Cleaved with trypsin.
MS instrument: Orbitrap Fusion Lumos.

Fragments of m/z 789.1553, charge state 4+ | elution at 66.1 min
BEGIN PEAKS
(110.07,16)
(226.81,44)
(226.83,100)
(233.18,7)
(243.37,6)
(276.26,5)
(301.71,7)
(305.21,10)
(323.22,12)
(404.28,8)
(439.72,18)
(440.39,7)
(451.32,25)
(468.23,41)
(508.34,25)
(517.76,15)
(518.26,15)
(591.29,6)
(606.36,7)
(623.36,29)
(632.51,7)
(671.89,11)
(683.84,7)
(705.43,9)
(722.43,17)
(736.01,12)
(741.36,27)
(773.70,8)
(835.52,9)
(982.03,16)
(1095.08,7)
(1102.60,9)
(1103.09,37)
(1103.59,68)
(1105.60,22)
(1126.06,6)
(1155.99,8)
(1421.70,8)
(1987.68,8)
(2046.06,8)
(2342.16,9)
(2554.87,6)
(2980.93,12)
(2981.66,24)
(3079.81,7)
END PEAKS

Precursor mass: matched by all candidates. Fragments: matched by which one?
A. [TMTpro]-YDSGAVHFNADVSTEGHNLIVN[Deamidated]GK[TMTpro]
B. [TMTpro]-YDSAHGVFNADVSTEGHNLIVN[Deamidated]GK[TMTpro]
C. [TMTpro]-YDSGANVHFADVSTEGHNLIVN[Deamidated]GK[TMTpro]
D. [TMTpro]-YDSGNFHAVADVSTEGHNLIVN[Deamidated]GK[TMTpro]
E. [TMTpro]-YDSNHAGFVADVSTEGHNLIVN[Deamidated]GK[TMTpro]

Selected: B, [TMTpro]-YDSAHGVFNADVSTEGHNLIVN[Deamidated]GK[TMTpro]. Compare the matched b and y ions: 11 for A, 13 for B, 9 for C, 9 for D and 9 for E.

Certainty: 0.99
Labelled peaks:
  110.07 immonium H
  305.21 intact tag
  439.72 b5^2
  451.32 y1
  468.23 b6^2
  508.34 y2
  517.76 b7^2
  518.26 b7^2 13C
  591.29 b8^2
  623.36 y3
  683.84 b10^2
  722.43 y4
  736.01 b18^3
  741.36 b4
  773.70 b19^3
  835.52 y5